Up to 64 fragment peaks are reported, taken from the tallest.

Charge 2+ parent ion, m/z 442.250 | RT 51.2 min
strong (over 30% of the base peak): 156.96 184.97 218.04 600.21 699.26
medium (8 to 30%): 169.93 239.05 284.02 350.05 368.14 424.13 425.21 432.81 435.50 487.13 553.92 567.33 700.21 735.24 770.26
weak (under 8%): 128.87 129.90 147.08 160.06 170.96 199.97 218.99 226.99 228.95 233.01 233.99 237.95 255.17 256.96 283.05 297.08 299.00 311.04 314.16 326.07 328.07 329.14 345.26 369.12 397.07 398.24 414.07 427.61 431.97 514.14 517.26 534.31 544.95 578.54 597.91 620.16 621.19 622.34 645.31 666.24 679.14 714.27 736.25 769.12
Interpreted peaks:
147.08 y1 +K
218.04 y2 +A
487.13 y5 +N[-17.0265]GD
600.21 y6 +L
699.26 y7 +V
350.05 y7^2
770.26 y8 +A
184.97 b2 +LA
284.02 b3 +V
397.07 b4 +L
666.24 b7 +N[-17.0265]GD
156.96 a2
700.21 y7+i
Best candidate: LAVLN[-17.0265]GDAK (70%); something else (30%)
Precursor neutral mass: 882.485 Da

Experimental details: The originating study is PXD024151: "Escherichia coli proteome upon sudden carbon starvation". The sample analysed here came from Escherichia coli. Sample conditions: material: cells. The enzyme used for digestion was trypsin. Instrument: LTQ Orbitrap Elite; fragmentation: CID. Expect fragment mass errors of up to 0.5 m/z.